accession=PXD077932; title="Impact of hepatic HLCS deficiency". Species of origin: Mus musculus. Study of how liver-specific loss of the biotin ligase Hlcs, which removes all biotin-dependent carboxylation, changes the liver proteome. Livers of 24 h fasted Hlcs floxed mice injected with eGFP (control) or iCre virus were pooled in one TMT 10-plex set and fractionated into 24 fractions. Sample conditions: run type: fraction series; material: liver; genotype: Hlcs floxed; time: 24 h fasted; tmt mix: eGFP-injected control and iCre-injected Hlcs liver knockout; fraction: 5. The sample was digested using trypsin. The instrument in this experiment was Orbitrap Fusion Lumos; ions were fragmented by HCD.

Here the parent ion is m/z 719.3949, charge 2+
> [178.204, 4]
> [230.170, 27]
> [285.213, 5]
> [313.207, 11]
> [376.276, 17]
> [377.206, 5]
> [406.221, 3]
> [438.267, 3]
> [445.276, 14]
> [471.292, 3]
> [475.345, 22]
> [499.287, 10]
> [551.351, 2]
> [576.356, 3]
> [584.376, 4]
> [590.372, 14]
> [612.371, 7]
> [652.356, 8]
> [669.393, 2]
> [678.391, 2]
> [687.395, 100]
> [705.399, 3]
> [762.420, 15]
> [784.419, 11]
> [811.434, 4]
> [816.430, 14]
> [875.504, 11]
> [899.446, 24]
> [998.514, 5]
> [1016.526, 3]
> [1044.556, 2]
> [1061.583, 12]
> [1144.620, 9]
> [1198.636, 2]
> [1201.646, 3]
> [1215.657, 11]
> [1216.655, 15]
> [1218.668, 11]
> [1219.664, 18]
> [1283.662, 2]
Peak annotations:
376.276 y1+ +K(tmt)
475.345 y2+ +V
590.372 y3+ +D
705.399 y4+ +D
762.420 y5+ +G
875.504 y6+ +L
1061.583 y7+ +W
377.206 b1+ +(tmt)-M(ox)
1044.556 y7-NH3+
499.287 b2-CH4SO+
612.371 b3-CH4SO+
669.393 b4-CH4SO+
784.419 b5-CH4SO+
899.446 b6-CH4SO+
998.514 b7-CH4SO+
687.395 parent-CH4SO++
230.170 intact tag
Peptide: (tmt)-M(ox)WLGDDVK(tmt) - 99%
PTMs: a TMT 6/10/11-plex tag on the N-terminus, oxidation on M1 and a TMT 6/10/11-plex tag on K8
Molecular formula: C59[13C]8H106N12[15N]2O18S
Monoisotopic mass: 1436.7739 Da
Mass error: +0.9 ppm
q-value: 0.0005
Organism: Mus musculus
Precursor neutral mass: 1436.775 Da
Order not shown by the fragments: none